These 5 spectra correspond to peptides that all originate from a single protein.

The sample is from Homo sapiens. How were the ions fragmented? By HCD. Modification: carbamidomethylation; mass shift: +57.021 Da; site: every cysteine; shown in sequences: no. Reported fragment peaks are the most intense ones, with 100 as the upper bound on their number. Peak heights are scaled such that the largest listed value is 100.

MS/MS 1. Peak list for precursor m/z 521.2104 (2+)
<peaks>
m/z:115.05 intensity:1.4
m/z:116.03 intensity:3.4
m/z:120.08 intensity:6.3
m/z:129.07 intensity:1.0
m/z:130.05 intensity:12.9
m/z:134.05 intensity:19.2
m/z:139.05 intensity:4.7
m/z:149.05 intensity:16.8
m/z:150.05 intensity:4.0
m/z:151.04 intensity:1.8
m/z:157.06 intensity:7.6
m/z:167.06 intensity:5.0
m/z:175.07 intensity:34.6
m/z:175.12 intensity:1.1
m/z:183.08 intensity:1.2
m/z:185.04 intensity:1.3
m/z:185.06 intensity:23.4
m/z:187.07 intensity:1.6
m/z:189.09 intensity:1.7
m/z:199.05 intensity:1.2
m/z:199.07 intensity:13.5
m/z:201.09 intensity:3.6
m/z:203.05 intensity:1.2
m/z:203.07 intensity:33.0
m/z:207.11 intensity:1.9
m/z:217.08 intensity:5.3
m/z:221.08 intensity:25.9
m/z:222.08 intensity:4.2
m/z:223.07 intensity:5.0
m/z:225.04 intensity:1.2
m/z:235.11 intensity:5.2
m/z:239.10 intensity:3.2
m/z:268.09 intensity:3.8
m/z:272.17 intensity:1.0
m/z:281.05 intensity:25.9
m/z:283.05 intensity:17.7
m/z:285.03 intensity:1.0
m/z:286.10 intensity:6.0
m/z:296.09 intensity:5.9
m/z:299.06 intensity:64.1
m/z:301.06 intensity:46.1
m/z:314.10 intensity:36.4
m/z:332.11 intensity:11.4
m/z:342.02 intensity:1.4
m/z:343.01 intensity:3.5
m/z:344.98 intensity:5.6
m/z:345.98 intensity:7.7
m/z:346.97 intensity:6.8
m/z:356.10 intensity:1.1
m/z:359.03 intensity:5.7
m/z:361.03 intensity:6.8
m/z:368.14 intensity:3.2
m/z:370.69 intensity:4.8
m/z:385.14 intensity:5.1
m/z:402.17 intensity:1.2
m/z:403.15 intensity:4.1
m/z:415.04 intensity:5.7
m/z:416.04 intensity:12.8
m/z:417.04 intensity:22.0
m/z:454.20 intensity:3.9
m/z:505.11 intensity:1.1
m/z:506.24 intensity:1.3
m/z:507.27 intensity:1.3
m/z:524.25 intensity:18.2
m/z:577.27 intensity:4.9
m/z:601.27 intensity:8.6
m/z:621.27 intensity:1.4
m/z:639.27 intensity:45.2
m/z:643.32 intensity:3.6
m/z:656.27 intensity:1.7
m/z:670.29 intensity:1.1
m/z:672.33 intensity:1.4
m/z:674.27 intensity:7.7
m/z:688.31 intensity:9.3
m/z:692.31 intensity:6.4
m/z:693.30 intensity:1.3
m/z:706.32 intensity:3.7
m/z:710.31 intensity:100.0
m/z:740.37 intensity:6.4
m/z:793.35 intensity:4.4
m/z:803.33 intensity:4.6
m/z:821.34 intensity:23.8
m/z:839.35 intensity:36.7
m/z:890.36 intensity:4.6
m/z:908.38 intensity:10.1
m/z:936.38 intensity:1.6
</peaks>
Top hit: DSEADRFSD
How sure: firm, 99%
Ions assigned: 116.03 is y1-H2O+ | 120.08 is immonium F | 134.05 is y1+ | 175.07 is a2+ | 183.08 is EA-H2O internal | 185.06 is b2-H2O+ | 187.07 is AD internal | 189.09 is SE-CO internal | 199.07 is SE-H2O internal | 201.09 is EA internal | 203.07 is b2+ | 207.11 is FS-CO internal | 217.08 is SE internal | 221.08 is y2+ | 235.11 is FS internal | 314.10 is b3-H2O+ | 332.11 is b3+ | 368.14 is y3+ | 385.14 is b4-H2O+ | 403.15 is b4+ | 506.24 is y4-H2O+ | 524.25 is y4+ | 621.27 is y5-H2O+ | 639.27 is y5+ | 656.27 is b6-H2O+ | 674.27 is b6+ | 692.31 is y6-H2O+ | 710.31 is y6+ | 793.35 is a7+ | 803.33 is b7-H2O+ | 821.34 is b7+ | 839.35 is y7+ | 890.36 is b8-H2O+ | 908.38 is b8+

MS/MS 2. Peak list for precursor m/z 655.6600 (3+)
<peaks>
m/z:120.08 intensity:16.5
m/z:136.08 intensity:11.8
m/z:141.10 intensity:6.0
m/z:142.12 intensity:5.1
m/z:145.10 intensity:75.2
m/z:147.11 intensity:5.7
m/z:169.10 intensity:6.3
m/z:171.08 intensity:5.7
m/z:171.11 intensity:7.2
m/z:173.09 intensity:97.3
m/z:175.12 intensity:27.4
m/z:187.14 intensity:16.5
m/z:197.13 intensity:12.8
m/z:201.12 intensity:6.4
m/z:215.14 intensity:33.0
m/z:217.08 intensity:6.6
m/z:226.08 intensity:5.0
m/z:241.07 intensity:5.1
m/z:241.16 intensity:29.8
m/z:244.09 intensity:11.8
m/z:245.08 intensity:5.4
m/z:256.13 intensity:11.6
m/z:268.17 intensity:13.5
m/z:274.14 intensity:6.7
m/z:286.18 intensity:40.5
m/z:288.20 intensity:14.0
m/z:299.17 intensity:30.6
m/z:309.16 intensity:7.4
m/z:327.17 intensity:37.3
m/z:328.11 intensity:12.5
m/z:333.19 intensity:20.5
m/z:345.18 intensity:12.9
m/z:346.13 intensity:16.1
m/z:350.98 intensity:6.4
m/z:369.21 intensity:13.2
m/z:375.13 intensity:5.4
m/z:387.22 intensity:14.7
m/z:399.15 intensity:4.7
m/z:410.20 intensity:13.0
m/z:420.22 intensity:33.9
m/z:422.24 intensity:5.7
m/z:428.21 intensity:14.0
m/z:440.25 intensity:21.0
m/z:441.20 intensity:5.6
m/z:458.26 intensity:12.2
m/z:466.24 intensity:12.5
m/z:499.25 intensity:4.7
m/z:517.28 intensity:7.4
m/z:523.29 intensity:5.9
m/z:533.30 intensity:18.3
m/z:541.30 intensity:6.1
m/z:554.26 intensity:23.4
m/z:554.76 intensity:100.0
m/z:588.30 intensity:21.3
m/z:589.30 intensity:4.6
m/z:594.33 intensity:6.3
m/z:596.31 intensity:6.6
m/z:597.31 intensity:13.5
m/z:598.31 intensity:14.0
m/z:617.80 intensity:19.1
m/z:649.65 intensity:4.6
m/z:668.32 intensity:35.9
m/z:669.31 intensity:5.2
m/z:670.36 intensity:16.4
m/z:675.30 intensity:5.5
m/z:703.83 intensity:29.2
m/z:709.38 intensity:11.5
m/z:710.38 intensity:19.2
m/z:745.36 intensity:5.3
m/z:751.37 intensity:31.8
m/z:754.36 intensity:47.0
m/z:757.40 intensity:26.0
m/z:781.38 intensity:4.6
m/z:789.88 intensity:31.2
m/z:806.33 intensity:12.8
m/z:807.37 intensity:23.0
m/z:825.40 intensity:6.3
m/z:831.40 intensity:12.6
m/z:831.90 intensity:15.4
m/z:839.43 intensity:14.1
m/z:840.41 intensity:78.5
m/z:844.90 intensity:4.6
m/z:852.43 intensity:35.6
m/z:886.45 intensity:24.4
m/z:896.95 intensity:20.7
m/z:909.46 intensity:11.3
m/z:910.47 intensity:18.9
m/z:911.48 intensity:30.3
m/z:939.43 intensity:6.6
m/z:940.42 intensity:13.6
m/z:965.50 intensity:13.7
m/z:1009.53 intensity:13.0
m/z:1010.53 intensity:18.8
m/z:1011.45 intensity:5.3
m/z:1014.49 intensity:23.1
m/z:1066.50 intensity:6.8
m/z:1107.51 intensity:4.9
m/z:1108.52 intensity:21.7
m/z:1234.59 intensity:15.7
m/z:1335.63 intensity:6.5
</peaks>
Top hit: TAITATATGYQESHLSSAR
How sure: firm, 99%
Ions assigned: 136.08 is immonium Y | 145.10 is a2+ | 173.09 is b2+ | 175.12 is y1+ | 187.14 is IT-CO internal | 197.13 is IT-H2O internal | 201.12 is LS internal | 215.14 is IT internal | 217.08 is ES internal | 256.13 is TAT-H2O internal | 268.17 is b3-H2O+ | 274.14 is TAT internal | 286.18 is b3+ | 333.19 is y3+ | 345.18 is TATA internal | 369.21 is b4-H2O+ | 387.22 is b4+ | 420.22 is y4+ | 440.25 is b5-H2O+ | 458.26 is b5+ | 499.25 is y9-NH3++ | 533.30 is y5+ | 541.30 is b6-H2O+ | 617.80 is y11++ | 649.65 is precursor-H2O+++ | 668.32 is y12++ | 670.36 is y6+ | 703.83 is y13++ | 745.36 is y14-H2O++ | 754.36 is y14++ | 757.40 is y7+ | 789.88 is y15++ | 831.40 is y16-H2O++ | 831.90 is y16-H2O++ M+1 | 840.41 is y16++ | 886.45 is y8+ | 896.95 is y17++ | 1014.49 is y9+ | 1234.59 is y11+ | 1335.63 is y12+

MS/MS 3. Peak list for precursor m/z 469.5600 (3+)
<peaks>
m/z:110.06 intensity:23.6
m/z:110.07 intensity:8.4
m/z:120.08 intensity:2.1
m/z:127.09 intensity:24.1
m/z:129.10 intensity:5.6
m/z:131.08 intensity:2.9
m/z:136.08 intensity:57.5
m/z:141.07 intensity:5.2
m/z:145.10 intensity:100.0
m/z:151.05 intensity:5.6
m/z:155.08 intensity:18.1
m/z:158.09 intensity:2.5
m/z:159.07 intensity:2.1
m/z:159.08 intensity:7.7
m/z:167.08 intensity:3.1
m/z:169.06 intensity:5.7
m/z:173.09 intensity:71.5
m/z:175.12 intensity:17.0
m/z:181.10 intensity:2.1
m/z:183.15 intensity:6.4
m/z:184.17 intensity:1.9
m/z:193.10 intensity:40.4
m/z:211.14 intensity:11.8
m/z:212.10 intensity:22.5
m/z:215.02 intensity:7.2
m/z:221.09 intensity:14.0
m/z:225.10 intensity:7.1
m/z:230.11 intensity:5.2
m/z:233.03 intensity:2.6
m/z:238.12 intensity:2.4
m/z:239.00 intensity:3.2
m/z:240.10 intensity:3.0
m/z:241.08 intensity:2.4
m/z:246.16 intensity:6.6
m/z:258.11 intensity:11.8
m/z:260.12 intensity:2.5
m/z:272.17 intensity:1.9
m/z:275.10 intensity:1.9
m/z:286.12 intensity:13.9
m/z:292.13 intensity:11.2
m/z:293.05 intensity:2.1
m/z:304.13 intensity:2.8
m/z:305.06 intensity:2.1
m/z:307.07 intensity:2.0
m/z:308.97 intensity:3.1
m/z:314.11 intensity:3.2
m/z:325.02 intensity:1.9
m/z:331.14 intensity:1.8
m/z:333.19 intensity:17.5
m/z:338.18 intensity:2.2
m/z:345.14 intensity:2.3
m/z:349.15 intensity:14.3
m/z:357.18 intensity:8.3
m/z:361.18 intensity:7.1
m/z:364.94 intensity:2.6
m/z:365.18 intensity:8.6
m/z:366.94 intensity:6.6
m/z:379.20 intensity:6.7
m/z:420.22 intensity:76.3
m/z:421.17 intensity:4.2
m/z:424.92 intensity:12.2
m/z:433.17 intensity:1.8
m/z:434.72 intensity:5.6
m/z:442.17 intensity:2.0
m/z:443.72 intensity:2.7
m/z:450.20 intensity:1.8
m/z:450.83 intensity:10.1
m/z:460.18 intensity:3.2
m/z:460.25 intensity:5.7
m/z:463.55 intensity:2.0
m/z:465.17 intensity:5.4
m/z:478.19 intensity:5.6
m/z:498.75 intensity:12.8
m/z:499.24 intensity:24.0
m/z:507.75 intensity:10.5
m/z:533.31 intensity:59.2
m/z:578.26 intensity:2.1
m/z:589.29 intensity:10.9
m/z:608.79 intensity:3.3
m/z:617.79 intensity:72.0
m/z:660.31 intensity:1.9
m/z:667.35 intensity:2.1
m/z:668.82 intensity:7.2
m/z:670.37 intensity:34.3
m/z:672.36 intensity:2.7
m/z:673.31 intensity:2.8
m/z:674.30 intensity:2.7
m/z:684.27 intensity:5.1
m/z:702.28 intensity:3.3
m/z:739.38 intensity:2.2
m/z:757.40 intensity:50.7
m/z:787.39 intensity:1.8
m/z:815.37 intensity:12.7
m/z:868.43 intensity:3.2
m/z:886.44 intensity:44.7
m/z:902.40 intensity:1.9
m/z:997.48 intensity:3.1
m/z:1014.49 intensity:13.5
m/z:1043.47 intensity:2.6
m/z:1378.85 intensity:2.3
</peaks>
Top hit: ATGYQESHLSSAR
How sure: firm, 99%
Ions assigned: 110.07 is immonium H | 131.08 is TG-CO internal | 136.08 is immonium Y | 141.07 is TG-H2O internal | 145.10 is a2+ | 155.08 is b2-H2O+ | 158.09 is y1-NH3+ | 159.08 is TG internal | 173.09 is b2+ | 175.12 is y1+ | 193.10 is GY-CO internal | 212.10 is b3-H2O+ | 221.09 is GY internal | 225.10 is SH internal | 230.11 is b3+ | 240.10 is QE-H2O internal | 246.16 is y2+ | 258.11 is QE internal | 292.13 is YQ internal | 333.19 is y3+ | 338.18 is SHL internal | 345.14 is QES internal | 349.15 is GYQ internal | 379.20 is y7++ | 420.22 is y4+ | 421.17 is YQE internal | 434.72 is y8-H2O++ | 443.72 is y8++ | 450.20 is TGYQ internal | 463.55 is precursor-H2O+++ | 478.19 is GYQE internal | 498.75 is y9-H2O++ | 499.24 is y9-NH3++ | 507.75 is y9++ | 533.31 is y5+ | 589.29 is y10++ | 608.79 is y11-H2O++ | 617.79 is y11++ | 670.37 is y6+ | 739.38 is y7-H2O+ | 757.40 is y7+ | 868.43 is y8-H2O+ | 886.44 is y8+ | 997.48 is y9-NH3+ | 1014.49 is y9+

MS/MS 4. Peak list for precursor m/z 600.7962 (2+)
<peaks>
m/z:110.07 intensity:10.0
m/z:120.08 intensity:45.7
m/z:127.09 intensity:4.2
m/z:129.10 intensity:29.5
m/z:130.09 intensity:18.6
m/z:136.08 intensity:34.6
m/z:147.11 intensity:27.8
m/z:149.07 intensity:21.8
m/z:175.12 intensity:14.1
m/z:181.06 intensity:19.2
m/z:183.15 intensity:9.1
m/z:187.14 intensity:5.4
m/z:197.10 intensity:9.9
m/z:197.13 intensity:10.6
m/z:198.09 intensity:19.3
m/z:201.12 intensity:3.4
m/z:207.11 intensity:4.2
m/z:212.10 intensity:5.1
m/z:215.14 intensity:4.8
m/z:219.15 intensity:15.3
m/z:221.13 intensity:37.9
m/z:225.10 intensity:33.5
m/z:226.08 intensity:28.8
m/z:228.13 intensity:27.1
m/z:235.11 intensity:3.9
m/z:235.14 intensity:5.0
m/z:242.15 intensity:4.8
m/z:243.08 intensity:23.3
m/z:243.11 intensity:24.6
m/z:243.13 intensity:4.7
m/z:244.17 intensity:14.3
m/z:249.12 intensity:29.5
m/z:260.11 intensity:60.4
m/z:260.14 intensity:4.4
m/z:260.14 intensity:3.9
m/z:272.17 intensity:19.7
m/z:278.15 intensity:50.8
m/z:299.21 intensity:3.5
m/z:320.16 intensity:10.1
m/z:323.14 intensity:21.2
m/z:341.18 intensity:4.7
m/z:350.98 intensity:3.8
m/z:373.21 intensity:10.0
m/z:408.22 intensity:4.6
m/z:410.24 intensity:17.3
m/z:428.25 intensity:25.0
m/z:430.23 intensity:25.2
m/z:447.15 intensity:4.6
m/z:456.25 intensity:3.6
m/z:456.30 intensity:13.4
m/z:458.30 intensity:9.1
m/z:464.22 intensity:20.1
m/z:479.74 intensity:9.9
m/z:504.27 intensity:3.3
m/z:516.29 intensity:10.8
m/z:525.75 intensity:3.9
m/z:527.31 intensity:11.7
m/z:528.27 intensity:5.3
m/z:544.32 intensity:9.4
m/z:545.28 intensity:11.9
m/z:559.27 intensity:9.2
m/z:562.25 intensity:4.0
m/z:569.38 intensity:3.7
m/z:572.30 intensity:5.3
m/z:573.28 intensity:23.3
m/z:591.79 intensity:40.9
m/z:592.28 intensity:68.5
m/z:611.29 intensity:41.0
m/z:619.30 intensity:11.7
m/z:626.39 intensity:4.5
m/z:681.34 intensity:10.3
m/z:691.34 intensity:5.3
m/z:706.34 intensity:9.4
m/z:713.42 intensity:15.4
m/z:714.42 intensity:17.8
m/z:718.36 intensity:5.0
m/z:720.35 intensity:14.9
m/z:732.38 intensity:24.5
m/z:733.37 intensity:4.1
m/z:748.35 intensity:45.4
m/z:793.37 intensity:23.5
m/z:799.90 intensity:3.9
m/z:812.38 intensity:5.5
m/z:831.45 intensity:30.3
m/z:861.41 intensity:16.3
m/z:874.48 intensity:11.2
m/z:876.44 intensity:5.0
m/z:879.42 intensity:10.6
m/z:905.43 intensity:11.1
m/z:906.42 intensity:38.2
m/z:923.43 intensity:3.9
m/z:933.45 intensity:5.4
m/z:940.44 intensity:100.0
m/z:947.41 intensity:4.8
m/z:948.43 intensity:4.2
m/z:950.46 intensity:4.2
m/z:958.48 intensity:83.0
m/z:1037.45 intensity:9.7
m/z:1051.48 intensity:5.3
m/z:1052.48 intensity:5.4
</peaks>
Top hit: QNPLHFGEMK
How sure: firm, 99%
Ions assigned: 110.07 is immonium H | 120.08 is immonium F | 129.10 is y1-H2O+ | 130.09 is y1-NH3+ | 147.11 is y1+ | 212.10 is NP internal | 225.10 is b2-H2O+ | 226.08 is b2-NH3+ | 243.11 is b2+ | 260.14 is y2-H2O+ | 278.15 is y2+ | 323.14 is b3-NH3+ | 464.22 is y4+ | 479.74 is y8++ | 572.30 is b5-H2O+ | 573.28 is b5-NH3+ | 591.79 is precursor-H2O++ | 592.28 is precursor-NH3++ | 611.29 is y5+ | 681.34 is PLHFGE internal | 720.35 is b6-NH3+ | 748.35 is y6+ | 905.43 is b8-H2O+ | 906.42 is b8-NH3+ | 923.43 is b8+ | 958.48 is y8+ | 1037.45 is b9-NH3+

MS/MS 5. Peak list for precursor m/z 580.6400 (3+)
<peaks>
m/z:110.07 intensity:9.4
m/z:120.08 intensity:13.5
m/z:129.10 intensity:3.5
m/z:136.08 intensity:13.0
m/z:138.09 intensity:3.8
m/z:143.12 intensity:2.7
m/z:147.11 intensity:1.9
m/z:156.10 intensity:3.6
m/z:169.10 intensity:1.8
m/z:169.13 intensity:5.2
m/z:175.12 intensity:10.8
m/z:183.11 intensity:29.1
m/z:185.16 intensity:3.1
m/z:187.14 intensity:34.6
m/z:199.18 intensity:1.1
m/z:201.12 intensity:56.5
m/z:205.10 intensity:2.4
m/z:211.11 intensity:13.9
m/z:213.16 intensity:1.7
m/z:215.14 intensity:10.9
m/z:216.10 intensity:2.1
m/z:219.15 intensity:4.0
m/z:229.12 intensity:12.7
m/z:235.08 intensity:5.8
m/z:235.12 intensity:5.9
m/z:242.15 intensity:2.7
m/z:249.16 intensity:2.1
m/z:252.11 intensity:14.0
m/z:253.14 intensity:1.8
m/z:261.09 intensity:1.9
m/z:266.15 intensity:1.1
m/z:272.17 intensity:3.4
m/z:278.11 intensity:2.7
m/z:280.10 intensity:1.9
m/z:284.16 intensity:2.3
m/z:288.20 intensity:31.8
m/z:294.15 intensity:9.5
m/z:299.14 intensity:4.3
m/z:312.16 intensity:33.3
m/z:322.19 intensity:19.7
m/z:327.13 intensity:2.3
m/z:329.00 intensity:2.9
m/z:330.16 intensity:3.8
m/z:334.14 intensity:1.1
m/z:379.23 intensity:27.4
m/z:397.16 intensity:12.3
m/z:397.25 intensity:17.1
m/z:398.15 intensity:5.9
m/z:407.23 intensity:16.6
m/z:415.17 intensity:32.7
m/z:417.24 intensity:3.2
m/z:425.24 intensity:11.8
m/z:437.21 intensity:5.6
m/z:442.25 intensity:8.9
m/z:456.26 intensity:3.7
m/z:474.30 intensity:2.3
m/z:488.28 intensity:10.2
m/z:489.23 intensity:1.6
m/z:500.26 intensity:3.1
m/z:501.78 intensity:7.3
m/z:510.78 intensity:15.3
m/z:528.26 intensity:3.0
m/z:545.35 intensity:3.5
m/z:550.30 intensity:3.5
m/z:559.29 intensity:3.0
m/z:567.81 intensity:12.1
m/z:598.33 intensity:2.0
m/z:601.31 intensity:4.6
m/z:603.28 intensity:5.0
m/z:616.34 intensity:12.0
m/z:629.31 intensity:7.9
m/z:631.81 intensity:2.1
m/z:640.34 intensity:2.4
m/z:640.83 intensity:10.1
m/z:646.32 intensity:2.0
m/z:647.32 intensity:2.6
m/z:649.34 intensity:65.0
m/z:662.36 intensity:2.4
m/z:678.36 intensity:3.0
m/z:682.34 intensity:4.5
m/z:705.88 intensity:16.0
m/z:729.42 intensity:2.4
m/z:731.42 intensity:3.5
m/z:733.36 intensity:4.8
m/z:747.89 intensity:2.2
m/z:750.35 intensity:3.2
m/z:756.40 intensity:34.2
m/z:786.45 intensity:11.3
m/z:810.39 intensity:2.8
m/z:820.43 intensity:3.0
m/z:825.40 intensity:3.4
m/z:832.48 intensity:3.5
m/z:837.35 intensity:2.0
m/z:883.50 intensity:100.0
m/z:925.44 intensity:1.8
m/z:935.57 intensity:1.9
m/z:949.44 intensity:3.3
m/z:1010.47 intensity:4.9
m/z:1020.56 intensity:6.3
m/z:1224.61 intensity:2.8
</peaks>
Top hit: EVTIYNHPGIQAELR
How sure: firm, 99%
Ions assigned: 110.07 is immonium H | 136.08 is immonium Y | 175.12 is y1+ | 187.14 is TI-CO internal | 201.12 is a2+ | 211.11 is b2-H2O+ | 215.14 is TI internal | 229.12 is b2+ | 235.12 is HP internal | 242.15 is IQ internal | 252.11 is NH internal | 278.11 is YN internal | 288.20 is y2+ | 312.16 is b3-H2O+ | 330.16 is b3+ | 415.17 is YNH internal | 417.24 is y3+ | 425.24 is b4-H2O+ | 442.25 is y8++ | 488.28 is y4+ | 501.78 is y9-H2O++ | 510.78 is y9++ | 528.26 is IYNH internal | 559.29 is y10-NH3++ | 567.81 is y10++ | 598.33 is y5-H2O+ | 616.34 is y5+ | 640.34 is y11-H2O++ | 640.83 is y11-NH3++ | 649.34 is y11++ | 705.88 is y12++ | 729.42 is y6+ | 747.89 is y13-NH3++ | 756.40 is y13++ | 786.45 is y7+ | 883.50 is y8+ | 1020.56 is y9+

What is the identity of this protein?
Nuclear pore membrane glycoprotein 210 (NUP210, Q8TEM1).